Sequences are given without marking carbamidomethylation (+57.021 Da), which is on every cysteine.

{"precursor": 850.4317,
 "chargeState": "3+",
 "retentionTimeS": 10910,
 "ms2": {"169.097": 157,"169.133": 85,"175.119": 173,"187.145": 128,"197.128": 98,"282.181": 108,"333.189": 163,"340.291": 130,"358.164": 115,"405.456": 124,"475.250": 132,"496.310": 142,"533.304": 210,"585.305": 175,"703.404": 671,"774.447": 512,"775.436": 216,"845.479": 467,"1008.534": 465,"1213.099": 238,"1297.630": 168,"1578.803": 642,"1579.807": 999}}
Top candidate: TLPAITAMPVGEACEYAAGLSLTGR
Posterior probability: 0.90
Alternatives: none close
Mods: only the fixed ones | Molecular formula: C110H181N29O36S2 | Theoretical neutral mass: 2548.2665 Da | Taxon: Pseudomonas aeruginosa | Stretches of unproven order: T1-I5, T6-A13, C14-E15, G19-L20, S21-L22, T23-G24
Matched peaks:
703.404 → y7
774.447 → y8
845.479 → y9
1008.534 → y10
533.304 → y5
585.305 → internal PAITAM
175.119 → y1
1297.630 → y12
333.189 → y3
169.097 → internal PA
496.310 → b5
187.145 → a2
282.181 → internal LPA
197.128 → b2-H2O

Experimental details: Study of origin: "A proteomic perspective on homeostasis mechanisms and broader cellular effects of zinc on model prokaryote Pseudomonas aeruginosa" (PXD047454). The biological source of the sample is Pseudomonas aeruginosa PAO1. Sample details: material: cells; medium: M9 minimal medium; time: 16 h (mid-log phase). Cleaved with trypsin. Run on Q Exactive.